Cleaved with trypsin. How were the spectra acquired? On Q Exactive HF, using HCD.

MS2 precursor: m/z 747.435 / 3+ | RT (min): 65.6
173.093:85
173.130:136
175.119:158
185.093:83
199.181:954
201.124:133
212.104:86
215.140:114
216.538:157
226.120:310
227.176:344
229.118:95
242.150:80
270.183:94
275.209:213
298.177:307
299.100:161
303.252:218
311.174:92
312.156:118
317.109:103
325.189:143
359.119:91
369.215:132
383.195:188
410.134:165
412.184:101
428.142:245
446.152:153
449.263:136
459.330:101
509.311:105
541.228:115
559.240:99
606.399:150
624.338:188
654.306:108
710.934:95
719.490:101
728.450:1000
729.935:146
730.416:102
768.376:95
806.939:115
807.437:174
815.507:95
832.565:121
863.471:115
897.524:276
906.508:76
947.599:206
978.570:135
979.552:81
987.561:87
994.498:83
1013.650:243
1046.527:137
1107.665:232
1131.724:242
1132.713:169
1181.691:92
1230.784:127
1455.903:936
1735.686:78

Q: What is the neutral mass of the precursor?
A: Mass (neutral) 2239.283 Da, computed as (m/z − 1.00728) × 3.

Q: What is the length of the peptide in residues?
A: Length: 19 residues.

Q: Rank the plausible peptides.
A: ILEDNSIPQVK(prop)DIIFAIKK (good)

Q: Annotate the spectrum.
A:
  275.21 y2 +KK
  459.33 y4 +AI
  606.40 y5 +F
  719.49 y6 +I
  832.57 y7 +I
  947.60 y8 +D
  1131.72 y9 +K(prop)
  1230.78 y10 +V
  1455.90 y12 +PQ
  728.45 y12(2+)
  227.18 b2 +IL
  654.31 b6-H2O
  768.38 b7-NH3
  199.18 a2
  173.13 int(SI-CO)
  201.12 int(SI)
  226.12 int(PQ)
  229.12 int(DI)
  298.18 int(SIP)
  299.10 int(DNS-H2O)
  317.11 int(DNS)
  325.19 int(PQV)
  359.12 int(EDN)
  446.15 int(EDNS)
  509.31 int(PQVK(prop))
  624.34 int(PQVK(prop)D)